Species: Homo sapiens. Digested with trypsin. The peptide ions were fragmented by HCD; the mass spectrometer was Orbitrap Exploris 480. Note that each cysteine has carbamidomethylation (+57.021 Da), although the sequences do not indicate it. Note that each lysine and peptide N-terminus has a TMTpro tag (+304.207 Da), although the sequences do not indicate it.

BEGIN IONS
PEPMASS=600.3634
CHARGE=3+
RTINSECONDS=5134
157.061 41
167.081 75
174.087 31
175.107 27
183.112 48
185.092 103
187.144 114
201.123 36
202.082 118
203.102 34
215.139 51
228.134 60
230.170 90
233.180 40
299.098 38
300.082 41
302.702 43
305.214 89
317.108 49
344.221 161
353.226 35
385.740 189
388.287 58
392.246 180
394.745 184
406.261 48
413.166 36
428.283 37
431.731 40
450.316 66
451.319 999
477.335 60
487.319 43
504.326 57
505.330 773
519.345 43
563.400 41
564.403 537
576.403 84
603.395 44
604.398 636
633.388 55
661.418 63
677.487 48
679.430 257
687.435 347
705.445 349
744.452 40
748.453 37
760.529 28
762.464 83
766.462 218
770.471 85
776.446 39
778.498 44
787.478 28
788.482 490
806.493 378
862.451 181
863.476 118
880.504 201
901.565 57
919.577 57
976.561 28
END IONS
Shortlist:
- SLVTTLNSDLK | 0.99
Modifications: only the fixed ones | Matched intensity: 78% | Backbone bonds with an ion: 10 of 10 | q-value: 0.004 | From protein: Apolipoprotein B-100 (APOB, P04114) | Species: Homo sapiens | Peptide ends: one end was not made by the enzyme | Residues whose order the peaks leave open: none
Peak identities: 174.09: internal NS-CO, 175.11: internal TT-CO, 183.11: internal VT-H2O, 185.09: internal TT-H2O, 187.14: internal TL-CO, 201.12: internal VT, 202.08: internal NS, 203.10: internal TT, 215.14: internal TL, 228.13: internal LN, 299.10: internal NSD-H2O, 305.21: whole tag, 317.11: internal NSD, 392.25: b1, 451.32: y1, 477.34: a2, 487.32: b2-H2O, 505.33: b2, 564.40: y2, 576.40: a3, 604.40: b3, 661.42: y3-H2O, 679.43: y3, 687.44: b4-H2O, 705.45: b4, 748.45: y4-H2O, 766.46: y4, 778.50: a5, 788.48: b5-H2O, 806.49: b5, 863.48: y5-NH3, 880.50: y5, 901.57: b6-H2O, 919.58: b6, 976.56: y6-NH3